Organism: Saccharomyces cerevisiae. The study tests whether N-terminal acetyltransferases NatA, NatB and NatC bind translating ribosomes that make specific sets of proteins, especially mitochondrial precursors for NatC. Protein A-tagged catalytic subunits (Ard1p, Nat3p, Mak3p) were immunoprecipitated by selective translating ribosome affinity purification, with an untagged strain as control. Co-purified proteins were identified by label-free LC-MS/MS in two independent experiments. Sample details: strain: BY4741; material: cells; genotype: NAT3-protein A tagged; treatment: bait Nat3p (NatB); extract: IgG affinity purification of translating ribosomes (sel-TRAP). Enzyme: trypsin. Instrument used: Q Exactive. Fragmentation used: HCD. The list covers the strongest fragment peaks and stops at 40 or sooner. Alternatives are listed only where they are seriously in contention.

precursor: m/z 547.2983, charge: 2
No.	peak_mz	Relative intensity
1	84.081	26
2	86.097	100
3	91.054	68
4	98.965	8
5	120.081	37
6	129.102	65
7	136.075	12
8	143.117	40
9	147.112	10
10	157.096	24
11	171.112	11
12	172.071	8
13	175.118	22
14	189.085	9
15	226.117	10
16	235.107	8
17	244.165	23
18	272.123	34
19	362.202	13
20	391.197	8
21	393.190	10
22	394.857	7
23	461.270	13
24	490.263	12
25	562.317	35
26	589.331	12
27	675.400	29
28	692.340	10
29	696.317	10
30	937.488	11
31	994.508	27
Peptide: VGDFITVNTK [0.99]
Formula: C49H80N12O16 | Calculated monoisotopic mass: 1092.5815 Da | Share of listed intensity explained: 60% | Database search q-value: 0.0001 | Observed mass: 1092.582 Da | Order not fixed by the main ion series: N8-T9
Assigned peaks: K-NH3 immonium 84.081, L/I immonium 86.097, F immonium 120.081, a2 129.102, y1 147.112, b2 157.096, b3 272.123, y3 362.202, y4 461.270, y5 562.317, y6 675.400, y8 937.488, y9 994.508